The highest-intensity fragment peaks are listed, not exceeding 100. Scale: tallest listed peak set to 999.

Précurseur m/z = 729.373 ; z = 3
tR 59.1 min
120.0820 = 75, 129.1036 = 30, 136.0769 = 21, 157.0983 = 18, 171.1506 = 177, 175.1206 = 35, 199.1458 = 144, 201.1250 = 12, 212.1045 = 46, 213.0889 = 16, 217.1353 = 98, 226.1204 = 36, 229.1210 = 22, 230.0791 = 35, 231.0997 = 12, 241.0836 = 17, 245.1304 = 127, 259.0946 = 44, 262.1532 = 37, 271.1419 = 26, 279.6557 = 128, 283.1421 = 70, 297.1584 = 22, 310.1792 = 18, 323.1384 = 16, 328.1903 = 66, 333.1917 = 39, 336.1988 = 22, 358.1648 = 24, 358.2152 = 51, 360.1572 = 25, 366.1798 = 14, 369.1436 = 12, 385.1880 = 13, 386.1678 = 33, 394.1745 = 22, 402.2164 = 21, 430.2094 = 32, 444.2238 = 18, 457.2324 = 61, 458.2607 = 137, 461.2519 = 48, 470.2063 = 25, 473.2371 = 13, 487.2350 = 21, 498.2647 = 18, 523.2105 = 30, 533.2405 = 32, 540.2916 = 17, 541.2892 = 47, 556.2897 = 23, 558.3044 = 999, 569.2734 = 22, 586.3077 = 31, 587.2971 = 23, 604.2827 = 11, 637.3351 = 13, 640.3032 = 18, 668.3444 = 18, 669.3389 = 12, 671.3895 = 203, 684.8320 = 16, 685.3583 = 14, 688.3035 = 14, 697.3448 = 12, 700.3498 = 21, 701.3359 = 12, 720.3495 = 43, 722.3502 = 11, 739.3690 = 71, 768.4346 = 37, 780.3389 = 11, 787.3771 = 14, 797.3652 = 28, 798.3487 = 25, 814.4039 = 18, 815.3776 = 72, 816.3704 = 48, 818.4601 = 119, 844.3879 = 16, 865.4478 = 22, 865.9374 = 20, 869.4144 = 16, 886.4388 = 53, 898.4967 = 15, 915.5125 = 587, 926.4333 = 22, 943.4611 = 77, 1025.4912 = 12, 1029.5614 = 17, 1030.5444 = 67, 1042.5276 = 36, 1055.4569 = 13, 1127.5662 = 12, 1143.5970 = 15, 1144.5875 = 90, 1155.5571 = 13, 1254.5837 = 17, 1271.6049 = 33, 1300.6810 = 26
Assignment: VVEEPNAFGVNN(deam)PFLPQASR (prob. 85%); or VVEEPNAFGVN(deam)NPFLPQASR (prob. 15%)
Too few site-determining ions to place the modification firmly.
PTMs: deamidation on N12; Formula: C98H148N26O31; Calculated mass: 2185.0804 Da; Matched intensity: 82%; Bonds covered: 16 of 19; Order taken from the database: P5-A7
Fragment ions (first sequence):
  558.3044 y5
  915.5125 y8
  671.3895 y6
  171.1506 a2
  199.1458 b2
  458.2607 y8²⁺
  279.6557 y5²⁺
  245.1304 int(PF)
  818.4601 y7
  217.1353 int(PF-CO)
  1144.5875 y10
  943.4611 b9
  120.0820 Imm-F
  739.3690 b7
  283.1421 int(PNA)
  1030.5444 y9
  328.1903 b3
  457.2324 b4
  886.4388 b8
  358.2152 int(PFL)
  461.2519 y4
  212.1045 int(PN)
  259.0946 int(EE)
  333.1917 y3
  262.1532 y2
  226.1204 int(PQ)
  1042.5276 b10
  230.0791 int(NN(deam))
  175.1206 y1
  1271.6049 b12
  386.1678 int(GVNN(deam))
  430.2094 int(PNAF)
  586.3077 int(PNAFGV)
  129.1036 int(GV-CO)
  271.1419 y5-NH3²⁺
  1300.6810 y12
  360.1572 int(N(deam)PF)
  358.1648 int(VEE)
  297.1584 int(PQA)
  229.1210 int(VE)
  926.4333 b9-NH3
  336.1988 y6²⁺
  865.4478 y16²⁺
  487.2350 int(PNAFG)
  444.2238 y4-NH3
  310.1792 b3-H2O
  157.0983 int(GV)
  1254.5837 b12-NH3
  540.2916 y5-H2O
  241.0836 int(EE-H2O)
  213.0889 int(N(deam)P)
  869.4144 b8-NH3
  201.1250 int(VE-CO)
  231.0997 int(EE-CO)
  1127.5662 y10-NH3

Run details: Sample origin: Homo sapiens. The proteins underwent trypsin digestion. How were the ions fragmented? By HCD.